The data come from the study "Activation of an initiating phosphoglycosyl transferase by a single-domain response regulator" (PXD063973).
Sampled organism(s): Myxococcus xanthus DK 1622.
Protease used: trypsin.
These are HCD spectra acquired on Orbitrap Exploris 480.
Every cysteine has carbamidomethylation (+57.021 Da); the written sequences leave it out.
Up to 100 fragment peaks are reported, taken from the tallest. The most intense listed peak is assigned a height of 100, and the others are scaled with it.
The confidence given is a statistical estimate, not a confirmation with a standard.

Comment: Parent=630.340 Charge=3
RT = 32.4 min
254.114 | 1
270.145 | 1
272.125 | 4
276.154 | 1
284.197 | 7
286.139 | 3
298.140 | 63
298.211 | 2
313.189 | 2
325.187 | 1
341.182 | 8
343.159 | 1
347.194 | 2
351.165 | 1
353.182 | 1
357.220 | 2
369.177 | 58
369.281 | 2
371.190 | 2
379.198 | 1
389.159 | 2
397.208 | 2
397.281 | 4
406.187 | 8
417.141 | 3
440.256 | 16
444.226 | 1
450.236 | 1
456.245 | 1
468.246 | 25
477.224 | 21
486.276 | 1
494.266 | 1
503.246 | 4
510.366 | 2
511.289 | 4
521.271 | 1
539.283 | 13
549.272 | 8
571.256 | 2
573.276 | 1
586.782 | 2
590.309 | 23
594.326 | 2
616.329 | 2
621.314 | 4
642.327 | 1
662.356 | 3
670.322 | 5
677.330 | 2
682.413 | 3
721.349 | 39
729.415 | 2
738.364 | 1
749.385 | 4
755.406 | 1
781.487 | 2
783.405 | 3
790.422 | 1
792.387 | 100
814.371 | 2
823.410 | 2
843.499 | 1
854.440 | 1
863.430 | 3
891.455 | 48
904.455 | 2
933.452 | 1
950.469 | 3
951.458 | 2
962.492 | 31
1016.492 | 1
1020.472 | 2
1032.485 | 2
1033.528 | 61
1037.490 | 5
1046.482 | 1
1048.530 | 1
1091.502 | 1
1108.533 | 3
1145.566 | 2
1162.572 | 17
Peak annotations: {"276.15": "y2", "347.19": "y3", "549.27": "y5", "662.36": "y6", "749.39": "y7", "863.43": "y8", "950.47": "y9", "1037.49": "y10", "1108.53": "y11", "284.20": "b3", "397.28": "b4", "510.37": "b5", "682.41": "b7", "781.49": "b8", "1020.47": "y10-NH3", "1091.50": "y11-NH3", "738.36": "y15-NH3++"}
Best match: VALILGDVASSNSLAMAEK
Assignment confidence: 90%
Mods: none; Chemical formula: C81H141N21O28S; Monoisotopic mass: 1887.9976 Da; Bond coverage: 13 of 18; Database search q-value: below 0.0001; Source protein: Branched chain amino acid ABC transporter, periplasmic amino acid-binding protein (MXAN_6665, Q1CXU1); Location: 121-139; Protein's organism: Myxococcus xanthus